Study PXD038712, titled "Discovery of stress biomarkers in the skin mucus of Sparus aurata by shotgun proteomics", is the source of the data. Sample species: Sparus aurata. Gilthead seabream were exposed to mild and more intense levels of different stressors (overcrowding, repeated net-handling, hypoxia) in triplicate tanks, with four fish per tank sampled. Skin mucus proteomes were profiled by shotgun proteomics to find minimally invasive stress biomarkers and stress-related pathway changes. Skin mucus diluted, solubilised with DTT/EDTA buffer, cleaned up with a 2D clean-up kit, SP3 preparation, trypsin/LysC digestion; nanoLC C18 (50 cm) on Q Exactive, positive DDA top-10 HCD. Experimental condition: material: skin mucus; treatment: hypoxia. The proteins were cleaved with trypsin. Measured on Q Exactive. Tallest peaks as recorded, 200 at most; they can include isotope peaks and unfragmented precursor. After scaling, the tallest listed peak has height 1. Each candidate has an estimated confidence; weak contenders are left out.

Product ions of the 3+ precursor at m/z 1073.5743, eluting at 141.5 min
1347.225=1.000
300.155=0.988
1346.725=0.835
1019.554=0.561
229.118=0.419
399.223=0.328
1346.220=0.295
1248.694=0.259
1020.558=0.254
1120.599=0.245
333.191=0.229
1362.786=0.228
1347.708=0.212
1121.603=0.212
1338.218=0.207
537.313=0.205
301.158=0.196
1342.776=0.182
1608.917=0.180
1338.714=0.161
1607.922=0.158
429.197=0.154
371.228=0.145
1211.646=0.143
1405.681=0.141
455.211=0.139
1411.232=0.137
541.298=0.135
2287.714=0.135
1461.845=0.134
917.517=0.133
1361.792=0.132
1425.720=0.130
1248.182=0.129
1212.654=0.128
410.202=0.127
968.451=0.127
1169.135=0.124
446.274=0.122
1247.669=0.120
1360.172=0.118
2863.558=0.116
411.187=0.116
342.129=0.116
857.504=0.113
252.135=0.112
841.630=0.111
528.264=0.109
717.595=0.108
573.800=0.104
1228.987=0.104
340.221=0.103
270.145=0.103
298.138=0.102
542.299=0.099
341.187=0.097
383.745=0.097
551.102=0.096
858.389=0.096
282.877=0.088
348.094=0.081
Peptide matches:
1. AVEVEPTASALNTNDVFVLKTPEALYLWK (0.90)
Monoisotopic mass: 3217.6911 Da
Intensity explained: 58%
Bonds covered: 10 of 28
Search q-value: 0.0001
Source protein: Scinderin like a (scinla, A0A671V506)
Protein's organism: Sparus aurata
Residues the ladder does not order: A1-E3, P6-A8, S9-V16, F17-L19, P22-Y26, W28-K29
Labelled peaks: 333.19 y2 | 446.27 y3 | 1019.55 y8 | 1120.60 y9 | 1248.69 y10 | 1607.92 y13 | 1211.65 y21^2+ | 1346.22 y24^2+ | 300.16 b3 | 399.22 b4 | 528.26 b5 | 371.23 a4 | 252.14 internal PTA-H2O | 270.15 internal PTA | 298.14 internal PEA | 455.21 internal EVEP | 541.30 internal PTASAL | 301.16 b3 isotope | 542.30 internal PTASAL isotope | 1020.56 y8 isotope | 1121.60 y9 isotope | 1346.73 y24^2+ isotope | 1347.23 y24^2+ 2nd isotope | 1608.92 y13 isotope